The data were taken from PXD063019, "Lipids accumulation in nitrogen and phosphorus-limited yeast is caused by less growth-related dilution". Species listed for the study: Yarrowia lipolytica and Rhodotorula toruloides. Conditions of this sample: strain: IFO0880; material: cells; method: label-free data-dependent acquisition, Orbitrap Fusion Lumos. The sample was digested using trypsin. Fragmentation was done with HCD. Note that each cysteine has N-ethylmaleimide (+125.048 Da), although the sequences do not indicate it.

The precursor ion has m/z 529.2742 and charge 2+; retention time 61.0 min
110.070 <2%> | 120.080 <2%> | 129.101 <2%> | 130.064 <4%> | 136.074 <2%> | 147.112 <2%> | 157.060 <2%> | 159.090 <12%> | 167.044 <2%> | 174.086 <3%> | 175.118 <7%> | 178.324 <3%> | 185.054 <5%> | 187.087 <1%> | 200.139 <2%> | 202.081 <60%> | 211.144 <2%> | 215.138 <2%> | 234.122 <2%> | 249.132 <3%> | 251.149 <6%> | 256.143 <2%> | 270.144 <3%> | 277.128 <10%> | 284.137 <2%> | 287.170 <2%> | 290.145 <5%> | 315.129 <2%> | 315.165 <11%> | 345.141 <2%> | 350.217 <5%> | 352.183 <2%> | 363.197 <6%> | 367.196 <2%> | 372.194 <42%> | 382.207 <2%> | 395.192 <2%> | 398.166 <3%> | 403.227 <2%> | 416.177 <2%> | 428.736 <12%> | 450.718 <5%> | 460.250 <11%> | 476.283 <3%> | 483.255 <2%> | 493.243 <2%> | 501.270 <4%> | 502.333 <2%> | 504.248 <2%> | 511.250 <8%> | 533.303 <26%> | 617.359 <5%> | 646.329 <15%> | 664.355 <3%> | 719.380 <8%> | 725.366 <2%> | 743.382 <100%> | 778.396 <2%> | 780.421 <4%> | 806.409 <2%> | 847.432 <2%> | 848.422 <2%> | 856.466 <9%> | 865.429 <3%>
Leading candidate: SNLPWGLN[Deamidated]R
Estimated probability: 99%
Mods: deamidation on N8
Elemental formula: C47H72N14O14
Error: -1.3 ppm
Share of listed intensity explained: 65%
Cleavages seen: 7 of 8
From protein: 60S ribosomal protein L36 (FGENESH: predicted gene_11.77, A0A061B474)
Protein positions: 5-13
Protein's organism: Rhodotorula toruloides
Precursor neutral mass: 1056.534 Da
Stretches of unproven order: S1-N2
Fragment annotation:
y1: 175.118
y2: 290.145
y3: 403.227
y4: 460.250
y5: 646.329
y6: 743.382
y6(2+): 372.194
y7: 856.466
y7(2+): 428.736
b2: 202.081
b3: 315.165
b2-NH3: 185.054
b4-NH3: 395.192
a2: 174.086
a3: 287.170
int LP: 211.144
int PW-CO: 256.143
int PW: 284.137
imm W: 159.090